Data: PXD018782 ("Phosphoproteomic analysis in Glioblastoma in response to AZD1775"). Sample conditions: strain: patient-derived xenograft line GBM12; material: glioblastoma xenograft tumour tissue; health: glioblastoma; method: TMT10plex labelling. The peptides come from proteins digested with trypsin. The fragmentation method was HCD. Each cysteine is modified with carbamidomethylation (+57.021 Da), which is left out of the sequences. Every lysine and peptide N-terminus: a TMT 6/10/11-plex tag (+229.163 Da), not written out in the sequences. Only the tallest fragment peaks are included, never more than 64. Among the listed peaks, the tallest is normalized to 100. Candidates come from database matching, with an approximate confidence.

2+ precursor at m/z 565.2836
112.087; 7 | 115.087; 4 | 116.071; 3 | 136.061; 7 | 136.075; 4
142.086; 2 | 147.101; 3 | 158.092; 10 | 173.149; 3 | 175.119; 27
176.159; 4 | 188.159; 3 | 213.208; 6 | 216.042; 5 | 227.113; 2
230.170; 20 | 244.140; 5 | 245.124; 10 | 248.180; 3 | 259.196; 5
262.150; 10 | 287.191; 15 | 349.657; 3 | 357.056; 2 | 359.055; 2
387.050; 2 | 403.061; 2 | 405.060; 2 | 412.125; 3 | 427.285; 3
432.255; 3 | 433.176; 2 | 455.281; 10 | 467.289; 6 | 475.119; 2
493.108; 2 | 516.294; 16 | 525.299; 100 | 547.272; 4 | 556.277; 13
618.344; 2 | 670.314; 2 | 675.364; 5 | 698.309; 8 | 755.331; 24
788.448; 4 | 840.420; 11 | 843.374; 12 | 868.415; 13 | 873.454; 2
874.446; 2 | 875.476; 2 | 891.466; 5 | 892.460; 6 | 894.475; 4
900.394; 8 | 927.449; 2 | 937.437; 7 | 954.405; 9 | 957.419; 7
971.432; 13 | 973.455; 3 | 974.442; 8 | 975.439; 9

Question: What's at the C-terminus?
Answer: Arginine, i.e. R.

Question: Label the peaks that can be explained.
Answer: {"y1": 175.119, "y2": 262.150, "y4": 432.255, "y7": 843.374, "b1": 287.191, "b3": 455.281, "b4": 698.309, "b5": 755.331, "b6": 868.415, "y1-NH3": 158.092, "y2-H2O": 244.140, "y2-NH3": 245.124, "b7-H2O": 937.437, "a1": 259.196, "a3": 427.285, "a4": 670.314, "a6": 840.420, "precursor-H3PO4++": 516.294, "precursor-H2O++": 556.277, "internal PAY(+79.97)": 412.125, "immonium R-NH3": 112.087, "immonium Y": 136.075, "immonium Y(ph)": 216.042, "tag ion": 230.170}

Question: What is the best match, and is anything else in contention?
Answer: GPAY(+79.97)GLSR
Estimated probability: 0.99
Also possible: none in contention

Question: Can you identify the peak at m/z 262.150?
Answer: m/z 262.150 = y2; the last 2 residues (SR), charge 1+.

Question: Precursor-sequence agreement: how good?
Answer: The calculated m/z comes out at 565.2839, for an error of -0.5 ppm.

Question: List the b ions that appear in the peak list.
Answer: b1, b3, b4, b5 and b6.